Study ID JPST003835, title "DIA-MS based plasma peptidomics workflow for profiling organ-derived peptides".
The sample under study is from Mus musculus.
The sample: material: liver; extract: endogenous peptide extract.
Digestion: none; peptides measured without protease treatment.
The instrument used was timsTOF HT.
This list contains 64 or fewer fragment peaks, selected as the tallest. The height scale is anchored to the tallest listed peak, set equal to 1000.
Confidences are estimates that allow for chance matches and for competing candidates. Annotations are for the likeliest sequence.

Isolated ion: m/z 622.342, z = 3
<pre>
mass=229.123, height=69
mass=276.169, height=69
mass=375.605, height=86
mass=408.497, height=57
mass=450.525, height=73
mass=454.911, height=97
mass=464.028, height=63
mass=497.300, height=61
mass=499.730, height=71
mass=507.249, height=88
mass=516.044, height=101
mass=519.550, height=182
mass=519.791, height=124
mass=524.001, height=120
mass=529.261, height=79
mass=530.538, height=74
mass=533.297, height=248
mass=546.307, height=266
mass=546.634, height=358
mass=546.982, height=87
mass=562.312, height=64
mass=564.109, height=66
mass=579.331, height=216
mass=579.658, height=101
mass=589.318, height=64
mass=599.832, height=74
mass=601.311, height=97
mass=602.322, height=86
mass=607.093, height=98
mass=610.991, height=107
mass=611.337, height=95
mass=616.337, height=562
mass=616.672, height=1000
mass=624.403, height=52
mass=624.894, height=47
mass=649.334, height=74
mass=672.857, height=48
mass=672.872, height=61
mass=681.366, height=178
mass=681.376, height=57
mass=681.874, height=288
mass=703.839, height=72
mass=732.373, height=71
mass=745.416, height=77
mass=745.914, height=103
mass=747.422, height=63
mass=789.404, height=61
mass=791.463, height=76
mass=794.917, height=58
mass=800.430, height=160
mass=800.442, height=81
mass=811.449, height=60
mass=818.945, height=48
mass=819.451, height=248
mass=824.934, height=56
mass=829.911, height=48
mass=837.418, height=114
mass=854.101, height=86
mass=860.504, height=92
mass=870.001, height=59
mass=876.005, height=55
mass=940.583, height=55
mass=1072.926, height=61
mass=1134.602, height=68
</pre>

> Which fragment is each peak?
y_7	800.430
y_10²⁺ +NRK	599.832
y_11²⁺ +Y	681.366
y_12²⁺ +K	745.416
y_13²⁺ +F	818.945
b_8²⁺	533.297
b_11²⁺ +PAE	681.874
b_12²⁺ +T	732.373
b_13²⁺ +N	789.404
b_5-H2O	649.334
b_11-H2O²⁺	672.857
parent-H2O³⁺	616.337
parent-NH3³⁺	616.672
int(KYNR)	562.312
y_12²⁺ isotope	745.914

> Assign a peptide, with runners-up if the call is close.
EVFKYNRKPAETNLR - 0.99

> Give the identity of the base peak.
The annotation at m/z 616.672 is parent-NH3³⁺, which stands for the whole peptide after loss of ammonia.